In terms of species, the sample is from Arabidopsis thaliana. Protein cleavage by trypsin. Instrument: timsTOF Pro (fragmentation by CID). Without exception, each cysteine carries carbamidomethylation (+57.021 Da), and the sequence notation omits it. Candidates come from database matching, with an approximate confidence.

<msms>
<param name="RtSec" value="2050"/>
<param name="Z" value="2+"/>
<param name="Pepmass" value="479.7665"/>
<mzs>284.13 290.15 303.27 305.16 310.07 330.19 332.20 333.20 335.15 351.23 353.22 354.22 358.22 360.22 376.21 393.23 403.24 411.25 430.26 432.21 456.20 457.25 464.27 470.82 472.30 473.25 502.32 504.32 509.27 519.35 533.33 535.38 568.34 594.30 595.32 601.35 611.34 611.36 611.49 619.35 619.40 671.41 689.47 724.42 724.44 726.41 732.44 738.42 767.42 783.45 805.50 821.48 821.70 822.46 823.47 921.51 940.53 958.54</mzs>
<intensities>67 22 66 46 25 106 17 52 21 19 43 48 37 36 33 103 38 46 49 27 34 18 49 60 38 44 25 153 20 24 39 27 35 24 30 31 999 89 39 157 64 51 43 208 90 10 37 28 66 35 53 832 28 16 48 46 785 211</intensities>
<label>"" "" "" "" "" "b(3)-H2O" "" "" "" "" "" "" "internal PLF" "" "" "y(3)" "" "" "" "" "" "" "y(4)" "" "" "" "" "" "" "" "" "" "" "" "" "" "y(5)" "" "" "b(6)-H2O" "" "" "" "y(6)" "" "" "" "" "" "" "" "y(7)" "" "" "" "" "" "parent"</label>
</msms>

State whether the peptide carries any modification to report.
None to report.

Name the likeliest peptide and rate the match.
1. HPLFAAFR - very high, 99%